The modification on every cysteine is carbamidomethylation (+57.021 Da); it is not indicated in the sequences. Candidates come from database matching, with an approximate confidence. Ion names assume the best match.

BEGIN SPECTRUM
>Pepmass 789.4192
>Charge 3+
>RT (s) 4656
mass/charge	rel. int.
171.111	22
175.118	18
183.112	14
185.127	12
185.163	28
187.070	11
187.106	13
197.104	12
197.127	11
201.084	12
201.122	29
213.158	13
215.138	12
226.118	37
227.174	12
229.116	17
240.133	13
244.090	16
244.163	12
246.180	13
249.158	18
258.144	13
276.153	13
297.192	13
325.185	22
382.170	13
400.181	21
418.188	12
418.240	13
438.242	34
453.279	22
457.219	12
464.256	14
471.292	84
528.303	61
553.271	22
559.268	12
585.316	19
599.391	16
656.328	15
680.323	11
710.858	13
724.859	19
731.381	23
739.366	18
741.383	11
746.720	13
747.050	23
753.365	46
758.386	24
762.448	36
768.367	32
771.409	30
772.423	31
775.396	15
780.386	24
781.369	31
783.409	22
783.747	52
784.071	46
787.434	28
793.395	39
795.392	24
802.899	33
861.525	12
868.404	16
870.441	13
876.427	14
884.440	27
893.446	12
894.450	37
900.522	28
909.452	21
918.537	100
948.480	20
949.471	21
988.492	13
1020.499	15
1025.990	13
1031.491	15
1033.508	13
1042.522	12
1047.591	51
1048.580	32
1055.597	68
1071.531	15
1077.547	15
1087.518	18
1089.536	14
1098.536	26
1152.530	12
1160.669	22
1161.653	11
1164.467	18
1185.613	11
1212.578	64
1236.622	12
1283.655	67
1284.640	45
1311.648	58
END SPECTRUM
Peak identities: y2 246.180 | y5 471.292 | y6 599.391 | y7 762.448 | y8 861.525 | y9 918.537 | y10 1055.597 | y10++ 528.303 | y15++ 787.434 | b6 680.323 | b7 793.395 | b8 894.450 | b10 1098.536 | b11 1212.578 | b12 1311.648 | b12++ 656.328 | b13++ 724.859 | b14++ 753.365 | b15++ 802.899 | b16++ 884.440 | b17++ 948.480 | b2-NH3 197.104 | b7-H2O 775.396 | b8-H2O 876.427 | b18-NH3++ 988.492 | a12 1283.655 | prec-H2O+++ 783.409 | prec-NH3+++ 783.747 | internal PGA 226.118 | internal PGAV 325.185 | internal HGVY 457.219
Plausible peptides:
#1 GRYMTALTFGNVHGVYKPGAVK (0.99)
Modified residues: none
Molecular formula: C108H168N30O28S
Monoisotopic mass: 2365.2365 Da
Bond coverage: 12 of 21
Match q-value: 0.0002
Order not fixed by the main ion series: G1-A6, F9-G10, P18-A20, V21-K22

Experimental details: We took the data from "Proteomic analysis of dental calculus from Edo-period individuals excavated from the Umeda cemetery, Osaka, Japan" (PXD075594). Palaeoproteomic analysis of dental calculus from premodern commoners buried in an urban cemetery, used to identify dietary proteins and assess the accessibility of food items. Calculus from each individual was extracted separately, and EDTA and pellet fractions were analysed by LC-MS/MS alongside bone collagen stable isotope analysis. Recorded for this sample: organism: Homo sapiens; material: dental calculus (archaeological). Digestion: trypsin. The instrument in this experiment was Q Exactive Plus; ions were fragmented by HCD.